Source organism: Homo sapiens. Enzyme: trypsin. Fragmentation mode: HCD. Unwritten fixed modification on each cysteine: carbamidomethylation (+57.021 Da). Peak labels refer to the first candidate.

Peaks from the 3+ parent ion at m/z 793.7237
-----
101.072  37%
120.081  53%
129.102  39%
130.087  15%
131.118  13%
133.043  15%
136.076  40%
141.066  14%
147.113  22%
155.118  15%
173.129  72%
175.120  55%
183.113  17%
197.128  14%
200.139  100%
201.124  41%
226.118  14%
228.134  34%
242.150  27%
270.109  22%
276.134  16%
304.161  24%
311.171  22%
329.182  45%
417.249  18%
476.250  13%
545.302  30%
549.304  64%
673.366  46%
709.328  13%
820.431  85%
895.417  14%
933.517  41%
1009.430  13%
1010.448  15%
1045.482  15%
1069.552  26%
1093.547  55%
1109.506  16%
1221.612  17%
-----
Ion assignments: a2 = 200.139, y6 = 820.431, y8 = 1093.547, y1 = 175.120, imm. F = 120.081, y5 = 673.366, b3 = 329.182, y7 = 933.517, imm. Q = 101.072, b2 = 228.134, y4 = 545.302, internal LQ = 242.150, y2 = 304.161, b3-H2O = 311.171, y3 = 417.249, y9 = 1221.612, internal FQ = 276.134, imm. C(cam) = 133.043, b9 = 1045.482
Proposed peptides:
1. NLTENKESELQCLFQQIER - 99%
Theoretical neutral mass: 2378.1536 Da | Precursor error: -1.8 ppm | Bond coverage: 12 of 18 | Source protein: Centrosomal protein of 128 kDa (CEP128, Q6ZU80) | Location: 904-922 | Observed mass: 2378.149 Da